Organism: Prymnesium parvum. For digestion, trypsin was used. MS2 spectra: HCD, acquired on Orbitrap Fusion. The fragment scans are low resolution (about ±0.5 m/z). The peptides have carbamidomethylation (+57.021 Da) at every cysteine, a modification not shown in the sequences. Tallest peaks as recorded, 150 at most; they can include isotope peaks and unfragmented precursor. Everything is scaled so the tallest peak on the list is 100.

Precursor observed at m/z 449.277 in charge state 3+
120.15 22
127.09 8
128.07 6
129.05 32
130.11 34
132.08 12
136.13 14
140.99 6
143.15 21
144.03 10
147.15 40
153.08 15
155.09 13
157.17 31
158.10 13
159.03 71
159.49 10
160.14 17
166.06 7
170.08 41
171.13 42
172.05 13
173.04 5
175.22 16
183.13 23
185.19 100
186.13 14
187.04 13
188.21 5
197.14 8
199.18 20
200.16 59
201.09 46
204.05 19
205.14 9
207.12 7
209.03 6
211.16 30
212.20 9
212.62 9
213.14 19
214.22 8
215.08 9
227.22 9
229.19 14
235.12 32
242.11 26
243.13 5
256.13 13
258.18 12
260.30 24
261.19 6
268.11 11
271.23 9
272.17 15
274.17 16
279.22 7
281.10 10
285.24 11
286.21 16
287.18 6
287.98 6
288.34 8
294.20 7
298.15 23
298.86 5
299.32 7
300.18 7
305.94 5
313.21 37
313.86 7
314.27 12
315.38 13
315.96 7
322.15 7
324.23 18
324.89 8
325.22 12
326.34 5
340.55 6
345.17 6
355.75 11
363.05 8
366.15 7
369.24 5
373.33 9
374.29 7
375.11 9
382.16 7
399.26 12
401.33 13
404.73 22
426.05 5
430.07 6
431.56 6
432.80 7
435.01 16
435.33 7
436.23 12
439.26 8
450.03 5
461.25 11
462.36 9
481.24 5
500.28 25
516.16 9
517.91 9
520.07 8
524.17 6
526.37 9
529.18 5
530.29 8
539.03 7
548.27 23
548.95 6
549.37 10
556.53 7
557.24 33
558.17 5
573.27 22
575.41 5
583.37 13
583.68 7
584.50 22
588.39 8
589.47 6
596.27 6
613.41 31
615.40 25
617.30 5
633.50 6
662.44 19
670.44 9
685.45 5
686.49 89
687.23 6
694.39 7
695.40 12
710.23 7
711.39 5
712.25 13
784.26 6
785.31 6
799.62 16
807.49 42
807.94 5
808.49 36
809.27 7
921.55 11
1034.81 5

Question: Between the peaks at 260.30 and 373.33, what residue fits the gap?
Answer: It works out to 113.03, which fits leucine or isoleucine (L/I) (residue mass 113.08).

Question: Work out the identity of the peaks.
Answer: 147.15 y1 +K | 260.30 y2 +L | 373.33 y3 +L | 573.27 y5 +AE | 355.75 y6++ +H | 807.49 y7 +P | 404.73 y7++ | 588.39 y11++ | 171.13 b2 +LG | 313.21 b4 +AA | 129.05 y1-H2O | 153.08 b2-H2O | 143.15 a2 | 285.24 a4 | 242.11 b3 or y2-H2O

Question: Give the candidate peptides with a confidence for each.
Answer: LGAALLPHAELLK (99%)